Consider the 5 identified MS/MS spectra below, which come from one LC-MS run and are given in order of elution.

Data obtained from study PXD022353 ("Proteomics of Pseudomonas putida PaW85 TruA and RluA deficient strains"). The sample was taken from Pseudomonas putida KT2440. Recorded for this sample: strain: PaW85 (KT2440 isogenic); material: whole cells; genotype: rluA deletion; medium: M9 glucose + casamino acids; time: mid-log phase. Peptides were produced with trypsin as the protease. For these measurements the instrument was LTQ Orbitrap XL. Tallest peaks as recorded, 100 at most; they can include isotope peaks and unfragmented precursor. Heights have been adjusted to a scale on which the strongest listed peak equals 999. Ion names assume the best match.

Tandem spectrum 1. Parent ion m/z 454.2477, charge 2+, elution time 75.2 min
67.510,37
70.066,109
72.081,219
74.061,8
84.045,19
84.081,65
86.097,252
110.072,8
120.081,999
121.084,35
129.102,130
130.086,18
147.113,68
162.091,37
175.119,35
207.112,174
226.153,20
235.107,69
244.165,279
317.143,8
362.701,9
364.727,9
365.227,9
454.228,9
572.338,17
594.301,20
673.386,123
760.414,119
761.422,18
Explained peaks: Imm-P 70.066; Imm-T 74.061; Imm-K-NH3 84.081; Imm-L/I 86.097; Imm-F 120.081; Imm-F isotope 121.084; y1-H2O 129.102; y1-NH3 130.086; y1 147.113; a2 207.112; y2-H2O 226.153; b2 235.107; y2 244.165; internal-TNT 317.143; y5 572.338; y6 673.386; y7 760.414; y7 isotope 761.422
Top candidate: FSTNTLPK (firm)
Theoretical neutral mass: 906.4811 Da | Explained intensity: 86% | Protein match: Glutamate synthase [NADPH] large chain (gltB, Q88CV4) | Neutral mass: 906.481 Da

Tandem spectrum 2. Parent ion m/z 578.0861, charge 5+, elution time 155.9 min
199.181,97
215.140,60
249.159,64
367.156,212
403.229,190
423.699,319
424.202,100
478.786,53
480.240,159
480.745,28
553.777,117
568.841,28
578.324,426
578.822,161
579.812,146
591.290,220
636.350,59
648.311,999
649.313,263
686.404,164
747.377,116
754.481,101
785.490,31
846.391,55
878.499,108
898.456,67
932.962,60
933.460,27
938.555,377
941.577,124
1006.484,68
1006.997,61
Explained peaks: b5(2+) 367.156; y3 403.229; b6(2+) 423.699; b6(2+) isotope 424.202; b7(2+) 480.240; b7(2+) isotope 480.745; b8(2+) 553.777; y5 591.290; y6 648.311; y6 isotope 649.313; y7 747.377; b6 846.391; b14(2+) 898.456; b15-H2O(2+) 932.962; b15-H2O(2+) isotope 933.460; b16(2+) 1006.484
Top candidate: M(ox)RHYEIIFLVHPDQSEQVGGMVER (good)
Theoretical neutral mass: 2885.3953 Da | Explained intensity: 59% | Protein match: Small ribosomal subunit protein bS6 (rpsF, Q88DE8) | Neutral mass: 2885.394 Da

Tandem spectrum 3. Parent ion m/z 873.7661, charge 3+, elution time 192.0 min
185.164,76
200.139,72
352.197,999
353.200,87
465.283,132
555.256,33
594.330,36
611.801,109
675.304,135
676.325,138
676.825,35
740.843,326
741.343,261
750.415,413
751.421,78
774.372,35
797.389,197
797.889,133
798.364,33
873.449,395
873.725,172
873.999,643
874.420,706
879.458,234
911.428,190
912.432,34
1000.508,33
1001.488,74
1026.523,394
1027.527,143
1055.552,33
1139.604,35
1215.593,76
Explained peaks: y3 352.197; y3 isotope 353.200; y4 465.283; b9(2+) 555.256; y5 594.330; b10(2+) 611.801; b11(2+) 676.325; b11(2+) isotope 676.825; b12(2+) 740.843; b12(2+) isotope 741.343; y7 750.415; y7 isotope 751.421; b13(2+) 797.389; b13(2+) isotope 797.889; y8 879.458; y9 1026.523; y9 isotope 1027.527; y10 1139.604
Top candidate: AIQC(cam)HNKQELEELFEGVELPVH (good)
Theoretical neutral mass: 2618.2799 Da | Explained intensity: 58% | Protein match: Transcriptional dual regulator / CysB-O-acetyl-L-serine (cysB, Q88KG3) | Neutral mass: 2618.276 Da

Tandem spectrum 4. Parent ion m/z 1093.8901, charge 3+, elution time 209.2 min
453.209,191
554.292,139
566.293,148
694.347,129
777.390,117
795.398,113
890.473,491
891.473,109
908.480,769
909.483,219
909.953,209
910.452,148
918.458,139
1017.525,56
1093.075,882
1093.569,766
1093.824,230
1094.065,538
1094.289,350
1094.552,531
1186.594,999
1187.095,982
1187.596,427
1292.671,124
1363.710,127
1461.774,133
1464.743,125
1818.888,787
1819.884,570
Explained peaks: b4 453.209; internal-PGVTAQ 554.292; b5 566.293; b6 694.347; b7-H2O 777.390; b7 795.398; b8-H2O 890.473; b8-H2O isotope 891.473; b8 908.480; b8 isotope 909.483; y16(2+) 909.953; y16(2+) isotope 910.452; y7 918.458; y8 1017.525; y22(2+) 1186.594; y22(2+) isotope 1187.095; y22(2+) 2nd isotope 1187.596; y10 1292.671; y11 1363.710; b14 1461.774; y12 1464.743; y16 1818.888; y16 isotope 1819.884
Top candidate: SLHDLQTLPGVTAQPDAATAQFVFNHTMLR (good)
Theoretical neutral mass: 3278.6506 Da | Explained intensity: 69% | Protein match: Lactoylglutathione lyase (gloA, Q88GF8) | Neutral mass: 3278.648 Da

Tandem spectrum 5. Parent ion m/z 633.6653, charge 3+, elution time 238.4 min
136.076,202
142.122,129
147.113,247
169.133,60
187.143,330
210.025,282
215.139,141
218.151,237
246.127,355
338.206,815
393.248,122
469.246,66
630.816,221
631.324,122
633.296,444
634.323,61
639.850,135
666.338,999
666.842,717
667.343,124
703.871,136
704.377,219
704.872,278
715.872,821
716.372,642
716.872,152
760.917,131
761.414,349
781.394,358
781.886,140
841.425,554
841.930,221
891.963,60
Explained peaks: Imm-Y 136.076; y1 147.113; y2 218.151; b3 338.206; b4 469.246; y10(2+) 630.816; y10(2+) isotope 631.324; y11(2+) 666.338; y11(2+) isotope 666.842; y11(2+) 2nd isotope 667.343; y12(2+) 715.872; y12(2+) isotope 716.372; y12(2+) 2nd isotope 716.872; y13(2+) 781.394; b14(2+) 841.425; b14(2+) isotope 841.930
Top candidate: (pyro)-QLLMVAGFDRYYQIAK (good)
Theoretical neutral mass: 1897.9760 Da | Explained intensity: 66% | Protein match: Aspartate--tRNA(Asp/Asn) ligase (aspS, Q88NJ4) | Neutral mass: 1897.974 Da